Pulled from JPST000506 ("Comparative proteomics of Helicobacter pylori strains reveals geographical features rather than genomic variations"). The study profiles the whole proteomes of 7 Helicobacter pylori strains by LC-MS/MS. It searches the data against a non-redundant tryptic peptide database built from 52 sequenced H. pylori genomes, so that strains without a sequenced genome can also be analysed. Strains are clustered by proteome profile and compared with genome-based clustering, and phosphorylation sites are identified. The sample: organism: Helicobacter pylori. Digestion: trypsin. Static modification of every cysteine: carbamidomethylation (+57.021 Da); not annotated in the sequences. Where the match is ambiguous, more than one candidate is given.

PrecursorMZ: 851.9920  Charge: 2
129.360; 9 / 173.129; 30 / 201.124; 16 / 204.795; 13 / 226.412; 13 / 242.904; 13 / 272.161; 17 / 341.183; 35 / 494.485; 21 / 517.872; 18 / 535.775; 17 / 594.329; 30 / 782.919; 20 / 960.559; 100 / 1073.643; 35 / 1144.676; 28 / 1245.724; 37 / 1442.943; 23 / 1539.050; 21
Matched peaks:
960.559 → y10
1073.643 → y11 +I
1144.676 → y12 +A
1245.724 → y13 +T
201.124 → b2 +SL
272.161 → b3 +A
341.183 → b4-H2O
173.129 → a2
Hits:
#1 SLASVTAIGAIASLVAMK (90%)
Monoisotopic mass: 1701.9699 Da
Precursor error: -0.3 ppm
Matched intensity: 60%
Cleavage: one end was not made by the enzyme
Order not shown by the fragments: S1-L2, S4-V5, G9-K18